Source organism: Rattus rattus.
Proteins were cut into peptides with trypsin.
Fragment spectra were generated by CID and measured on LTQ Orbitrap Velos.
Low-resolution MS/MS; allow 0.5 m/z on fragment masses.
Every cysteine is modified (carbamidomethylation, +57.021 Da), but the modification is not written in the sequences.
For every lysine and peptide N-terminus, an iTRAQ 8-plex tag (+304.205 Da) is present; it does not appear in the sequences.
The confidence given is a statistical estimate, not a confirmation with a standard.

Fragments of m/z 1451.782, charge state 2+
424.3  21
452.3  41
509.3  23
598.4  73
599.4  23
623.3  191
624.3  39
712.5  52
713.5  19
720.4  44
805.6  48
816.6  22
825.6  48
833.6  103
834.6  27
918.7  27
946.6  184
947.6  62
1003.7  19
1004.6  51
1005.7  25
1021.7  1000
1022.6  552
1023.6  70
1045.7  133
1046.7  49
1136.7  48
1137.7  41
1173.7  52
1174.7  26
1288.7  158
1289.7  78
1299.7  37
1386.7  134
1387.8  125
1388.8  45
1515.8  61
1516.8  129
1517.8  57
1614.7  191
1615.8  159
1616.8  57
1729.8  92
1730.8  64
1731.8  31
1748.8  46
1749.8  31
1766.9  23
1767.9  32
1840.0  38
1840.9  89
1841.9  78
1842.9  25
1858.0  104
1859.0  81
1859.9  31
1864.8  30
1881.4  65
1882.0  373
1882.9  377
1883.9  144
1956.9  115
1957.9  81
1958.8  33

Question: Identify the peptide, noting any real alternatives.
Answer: FGNPLLVQDVESYDPVLNPVLNR
Estimated confidence: 0.99
Not ruled out: nothing close

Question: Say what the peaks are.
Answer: 1021.7 is y(9) | 1022.6 is y(9) isotope | 1882.9 is b(14) isotope | 1882.0 is b(14) | 623.3 is b(3) | 1614.7 is y(14) | 946.6 is b(6) | 1615.8 is y(14) isotope | 1288.7 is b(9) | 1386.7 is y(12) | 1045.7 is b(7) | 1516.8 is b(11) | 1387.8 is b(10) | 1956.9 is y(17) | 1858.0 is y(16) | 833.6 is b(5) | 1729.8 is y(15) | 1840.9 is y(16)-NH3 | 1859.0 is y(16) isotope | 1957.9 is y(17) isotope | 1289.7 is b(9) isotope | 1841.9 is y(16)-NH3 isotope | 598.4 is y(5) | 1730.8 is y(15) isotope | 947.6 is b(6) isotope | 1515.8 is y(13) | 1517.8 is b(11) isotope | 712.5 is y(6) | 1173.7 is b(8) | 1004.6 is y(9)-NH3 | 1046.7 is b(7) isotope | 1136.7 is y(10) | 805.6 is a(5) | 825.6 is y(7) | 1748.8 is b(13)-H2O | 1388.8 is b(10) isotope | 720.4 is b(4) | 452.3 is b(1) | 1137.7 is y(10) isotope | 624.3 is b(3) isotope | 1840.0 is y(16)-H2O | 1299.7 is y(11) | 1864.8 is b(14)-NH3 | 918.7 is a(6) | 834.6 is b(5) isotope | 1174.7 is b(8) isotope | 1005.7 is y(9)-NH3 isotope | 509.3 is b(2) | 599.4 is y(5) isotope | 1766.9 is b(13) | 424.3 is a(1) | 713.5 is y(6) isotope | 1003.7 is y(9)-H2O

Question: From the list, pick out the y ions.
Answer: y5, y6, y7, y9, y10, y11, y12, y13, y14, y15, y16 and y17.

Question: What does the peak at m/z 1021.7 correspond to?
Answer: Ion y(9) is the peak at m/z 1021.7: the last 9 residues (PVLNPVLNR), charge 1+.

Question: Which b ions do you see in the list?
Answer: b1, b2, b3, b4, b5, b6, b7, b8, b9, b10, b11, b13 and b14.